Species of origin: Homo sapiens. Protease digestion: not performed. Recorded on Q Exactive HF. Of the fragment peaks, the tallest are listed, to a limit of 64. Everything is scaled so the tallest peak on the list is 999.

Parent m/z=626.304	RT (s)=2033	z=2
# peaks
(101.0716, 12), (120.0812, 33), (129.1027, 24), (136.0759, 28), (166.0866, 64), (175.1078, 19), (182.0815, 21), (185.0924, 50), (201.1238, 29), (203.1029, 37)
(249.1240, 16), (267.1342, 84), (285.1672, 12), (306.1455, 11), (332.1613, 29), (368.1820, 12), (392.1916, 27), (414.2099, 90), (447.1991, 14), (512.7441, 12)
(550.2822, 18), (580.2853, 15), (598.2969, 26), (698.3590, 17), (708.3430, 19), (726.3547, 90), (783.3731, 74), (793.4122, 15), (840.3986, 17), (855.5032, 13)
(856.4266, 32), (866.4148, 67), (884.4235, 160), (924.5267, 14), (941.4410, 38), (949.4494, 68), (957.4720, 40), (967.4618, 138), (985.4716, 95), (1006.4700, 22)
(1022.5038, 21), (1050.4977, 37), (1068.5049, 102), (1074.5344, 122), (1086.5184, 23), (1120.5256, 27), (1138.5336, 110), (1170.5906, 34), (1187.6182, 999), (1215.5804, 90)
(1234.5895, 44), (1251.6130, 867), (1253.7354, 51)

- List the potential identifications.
  #1 RQEPSQGTTTF - 99%

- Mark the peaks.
  m/z 166.0866: y1
m/z 267.1342: y2
m/z 368.1820: y3
m/z 285.1672: b2
m/z 414.2099: b3
m/z 598.2969: b5
m/z 726.3547: b6
m/z 783.3731: b7
m/z 392.1916: b7++
m/z 884.4235: b8
m/z 985.4716: b9
m/z 1086.5184: b10
m/z 249.1240: y2-H2O
m/z 580.2853: b5-H2O
m/z 708.3430: b6-H2O
m/z 866.4148: b8-H2O
m/z 967.4618: b9-H2O
m/z 1068.5049: b10-H2O
m/z 698.3590: a6
m/z 856.4266: a8
m/z 957.4720: a9
m/z 101.0716: Imm-Q
m/z 120.0812: Imm-F